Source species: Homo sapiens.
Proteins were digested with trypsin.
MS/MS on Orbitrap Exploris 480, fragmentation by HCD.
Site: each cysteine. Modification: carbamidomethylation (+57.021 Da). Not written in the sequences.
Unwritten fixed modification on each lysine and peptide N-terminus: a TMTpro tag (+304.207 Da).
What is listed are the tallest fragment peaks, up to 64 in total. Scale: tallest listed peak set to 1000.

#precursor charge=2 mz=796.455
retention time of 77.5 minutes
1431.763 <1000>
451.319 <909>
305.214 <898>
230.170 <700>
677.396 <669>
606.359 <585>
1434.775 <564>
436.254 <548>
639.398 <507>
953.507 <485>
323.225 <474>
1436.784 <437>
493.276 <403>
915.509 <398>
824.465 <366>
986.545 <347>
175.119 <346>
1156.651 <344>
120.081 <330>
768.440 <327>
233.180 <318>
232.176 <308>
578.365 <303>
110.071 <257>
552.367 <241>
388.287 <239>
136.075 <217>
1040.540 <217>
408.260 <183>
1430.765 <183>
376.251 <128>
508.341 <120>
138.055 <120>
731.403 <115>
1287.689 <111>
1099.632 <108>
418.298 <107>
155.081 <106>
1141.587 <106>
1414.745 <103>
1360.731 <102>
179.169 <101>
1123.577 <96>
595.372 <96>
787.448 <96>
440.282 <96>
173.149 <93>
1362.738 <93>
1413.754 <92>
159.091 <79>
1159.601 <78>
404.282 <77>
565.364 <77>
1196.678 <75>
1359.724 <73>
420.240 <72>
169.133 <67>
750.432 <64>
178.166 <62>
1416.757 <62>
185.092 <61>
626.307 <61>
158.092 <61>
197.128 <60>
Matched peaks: 451.319 -> y_1 | 552.367 -> y_2 | 639.398 -> y_3 | 768.440 -> y_4 | 915.509 -> y_5 | 986.545 -> y_6 | 1099.632 -> y_7 | 1156.651 -> y_8 | 436.254 -> b_1 | 493.276 -> b_2 | 606.359 -> b_3 | 677.396 -> b_4 | 824.465 -> b_5 | 953.507 -> b_6 | 1040.540 -> b_7 | 1141.587 -> b_8 | 750.432 -> y_4-H2O | 1123.577 -> b_8-H2O | 408.260 -> a_1 | 578.365 -> a_3 | 787.448 -> precursor-H2O^2 | 120.081 -> imm(F) | 305.214 -> cleaved tag
Suggested sequence: MGLAFESTK
Probability: 99%
Next best: n/a
PTMs: only the fixed ones | Intensity explained: 53% | Species: Homo sapiens | Measured neutral mass: 1590.895 Da | Order not shown by the fragments: none